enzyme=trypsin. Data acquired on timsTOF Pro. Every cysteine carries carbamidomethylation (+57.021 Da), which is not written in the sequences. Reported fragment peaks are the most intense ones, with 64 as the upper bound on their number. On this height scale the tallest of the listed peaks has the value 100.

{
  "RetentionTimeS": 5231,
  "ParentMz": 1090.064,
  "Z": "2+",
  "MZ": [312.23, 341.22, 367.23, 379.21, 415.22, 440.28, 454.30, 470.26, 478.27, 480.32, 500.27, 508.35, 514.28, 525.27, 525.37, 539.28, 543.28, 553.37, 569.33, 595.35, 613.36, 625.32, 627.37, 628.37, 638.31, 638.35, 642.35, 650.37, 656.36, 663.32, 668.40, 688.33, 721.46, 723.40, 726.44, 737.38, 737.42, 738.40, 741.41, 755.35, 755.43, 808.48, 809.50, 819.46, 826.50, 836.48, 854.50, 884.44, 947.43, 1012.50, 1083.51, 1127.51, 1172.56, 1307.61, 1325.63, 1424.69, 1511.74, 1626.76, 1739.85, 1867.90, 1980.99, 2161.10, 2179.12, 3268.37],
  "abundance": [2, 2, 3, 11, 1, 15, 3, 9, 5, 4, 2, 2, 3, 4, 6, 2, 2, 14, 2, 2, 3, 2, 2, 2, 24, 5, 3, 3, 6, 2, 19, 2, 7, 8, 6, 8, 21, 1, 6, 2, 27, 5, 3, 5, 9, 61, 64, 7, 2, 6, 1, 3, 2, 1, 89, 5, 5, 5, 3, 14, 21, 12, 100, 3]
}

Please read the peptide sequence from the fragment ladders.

The precursor m/z of 1090.064 at charge 2+ translates to a neutral mass of 2178.113 Da.

From the C-terminus, the y series, with water plus one proton (19.018) as its origin:
y? 379.21: +360.19 = a gap that this step does not resolve
y? 478.27: +99.06 = V
y? 638.31: +160.04 = C(+57.02)
y? 737.38: +99.07 = V
y? 884.44: +147.06 = F
y? 1012.50: +128.06 = Q
y? 1127.51: +115.01 = D
y? 1325.63: +198.12 = perhaps P + T, or V + V (order unknown)
y? 1424.69: +99.06 = V
y? 1511.74: +87.05 = S
y? 1626.76: +115.02 = D
y? 1739.85: +113.09 = L/I
y? 1867.90: +128.05 = Q
y? 1980.99: +113.09 = L/I
Going from the last y ion to the whole peptide (MH+): 198.13 = tentatively V + V

Stepping through the b ions from the N-terminus, beginning from a proton (1.007):
b? 312.23: +311.22 = a gap that this step does not resolve
b? 440.28: +128.05 = Q
b? 553.37: +113.09 = L/I
b? 668.40: +115.03 = D
b? 755.43: +87.03 = S
b? 854.50: +99.07 = V

The steps fix <gap 198.13>LQLDSV<gap 198.12>DQFVCV<gap 360.19>, where a mass stands for residues that they leave open. Any L could be I.

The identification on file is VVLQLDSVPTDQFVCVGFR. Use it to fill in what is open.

Gap 198.13 -> VV (198.137)
Gap 198.12 -> PT (198.100)
Gap 360.19 -> GFR (360.191)
The whole peptide comes to 2178.114 Da, against 2178.113 measured.

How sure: 0.99
Ions assigned:
2179.12: prec+
1325.63: y11+
854.50: b8+
836.48: b8-H2O+
755.43: b7+
638.31: y5+
737.42: b7-H2O+
1980.99: y17+
668.40: b6+
440.28: b4+
553.37: b5+
1867.90: y16+
379.21: y3+
826.50: a8+
470.26: internal LQLD
737.38: y6+
884.44: y7+
525.37: a5+
1012.50: y8+
1511.74: y13+
478.27: y4+
1626.76: y14+
1424.69: y12+
454.30: internal VLQL
1739.85: y15+
1127.51: y9+
341.22: internal VLQ
688.33: internal PTDQFV
663.32: y11++
312.23: b3+
415.22: internal LDSV
738.40: b7-NH3+
1307.61: y11-H2O+